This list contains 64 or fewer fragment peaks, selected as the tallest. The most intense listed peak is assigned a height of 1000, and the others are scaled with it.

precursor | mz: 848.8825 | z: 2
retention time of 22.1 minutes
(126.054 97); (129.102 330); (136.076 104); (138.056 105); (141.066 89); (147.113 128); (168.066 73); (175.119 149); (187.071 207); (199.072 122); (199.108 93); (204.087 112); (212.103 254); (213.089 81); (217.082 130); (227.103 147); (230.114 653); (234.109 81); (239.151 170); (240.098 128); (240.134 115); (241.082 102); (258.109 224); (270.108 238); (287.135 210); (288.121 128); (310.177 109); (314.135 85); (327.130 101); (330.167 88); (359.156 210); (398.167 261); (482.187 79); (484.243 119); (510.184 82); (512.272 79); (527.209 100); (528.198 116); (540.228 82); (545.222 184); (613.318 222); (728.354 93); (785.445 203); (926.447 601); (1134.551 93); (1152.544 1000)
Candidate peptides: {"ADTQEPEPTDTTTYK": "99%"}
Elemental formula: C71H109N17O31; Theoretical neutral mass: 1695.7475 Da; Precursor error: +1.7 ppm; Bonds covered: 9 of 14; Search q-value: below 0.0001; Source protein: NADH dehydrogenase (Ubiquinone) flavoprotein 3 (Ndufv3, Q91WP8); Residues: 419-433; Species: Mus musculus; Neutral mass: 1695.750 Da; Specificity: one end was not made by the enzyme; Residues whose order the peaks leave open: A1-D2, Q4-E5, P6-E7, P8-T9
Peak annotations: 129.102 (y1-H2O+), 136.076 (imm(Y)), 147.113 (y1+), 187.071 (b2+), 199.072 (int DT-H2O), 199.108 (int PT), 212.103 (int TQ-H2O), 217.082 (int DT), 227.103 (int EP), 230.114 (int TQ), 240.098 (int QE-H2O), 258.109 (int QE), 270.108 (b3-H2O+), 288.121 (b3+), 310.177 (y2+), 314.135 (int PTD), 359.156 (int TQE), 398.167 (b4-H2O+), 512.272 (y4+), 527.209 (b5-H2O+), 528.198 (b5-NH3+), 540.228 (int PEPTD), 545.222 (b5+), 613.318 (y5+), 728.354 (y6+), 926.447 (y8+), 1152.544 (y10+)

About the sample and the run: The sample derives from Mus musculus. Sample conditions: material: kidney mitochondrial membranes; genotype: wild type; health: healthy; time: age 4-5 weeks. Digest: trypsin. Tandem mass spectra were obtained on Q Exactive HF by means of HCD fragmentation.